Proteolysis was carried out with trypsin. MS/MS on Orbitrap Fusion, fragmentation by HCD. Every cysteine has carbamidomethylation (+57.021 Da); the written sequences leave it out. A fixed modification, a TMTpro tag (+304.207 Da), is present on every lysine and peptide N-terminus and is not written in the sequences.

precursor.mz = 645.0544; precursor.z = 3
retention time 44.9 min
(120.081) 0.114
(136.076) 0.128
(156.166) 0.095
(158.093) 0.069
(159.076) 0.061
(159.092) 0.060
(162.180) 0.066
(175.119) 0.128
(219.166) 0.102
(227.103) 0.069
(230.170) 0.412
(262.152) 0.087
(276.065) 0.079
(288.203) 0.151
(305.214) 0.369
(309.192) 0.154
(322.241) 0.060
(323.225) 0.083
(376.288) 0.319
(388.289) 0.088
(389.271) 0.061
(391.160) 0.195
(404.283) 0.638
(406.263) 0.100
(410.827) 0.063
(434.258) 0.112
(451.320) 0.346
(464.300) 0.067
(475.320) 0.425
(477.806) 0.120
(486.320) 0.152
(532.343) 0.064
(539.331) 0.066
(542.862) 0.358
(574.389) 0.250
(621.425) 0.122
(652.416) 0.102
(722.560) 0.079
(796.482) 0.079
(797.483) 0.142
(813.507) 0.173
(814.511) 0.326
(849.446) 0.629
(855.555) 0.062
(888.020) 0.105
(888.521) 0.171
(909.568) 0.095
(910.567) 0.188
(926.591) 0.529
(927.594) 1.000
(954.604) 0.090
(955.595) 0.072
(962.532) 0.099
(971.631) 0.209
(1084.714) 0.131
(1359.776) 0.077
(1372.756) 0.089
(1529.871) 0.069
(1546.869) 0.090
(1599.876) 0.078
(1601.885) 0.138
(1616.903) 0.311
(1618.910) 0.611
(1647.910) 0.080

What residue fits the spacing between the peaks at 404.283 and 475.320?
Observed difference: 71.037. Matching residue: alanine (A). Residue mass: 71.037.

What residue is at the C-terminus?
K (lysine).

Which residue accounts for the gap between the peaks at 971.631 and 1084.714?
The distance between the peaks is 113.083, which fits the residue mass of leucine or isoleucine (L/I), 113.084.

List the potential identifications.
VAVCDIPPRGLK - confident, 99%

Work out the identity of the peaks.
whole tag (305.214), a1 (376.288), y4++ (389.271), b1 (404.283), y1 (451.320), int(IPPR) (464.300), b2 (475.320), y6-NH3++ (477.806), y6++ (486.320), y7++ (542.862), b3 (574.389), y3 (621.425), b5 (849.446), y6-NH3 (954.604), b6 (962.532), y6 (971.631), y7 (1084.714), y9 (1359.776), y11 (1529.871)

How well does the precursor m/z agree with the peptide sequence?
The error is -3.2 ppm relative to the theoretical m/z of 645.0565.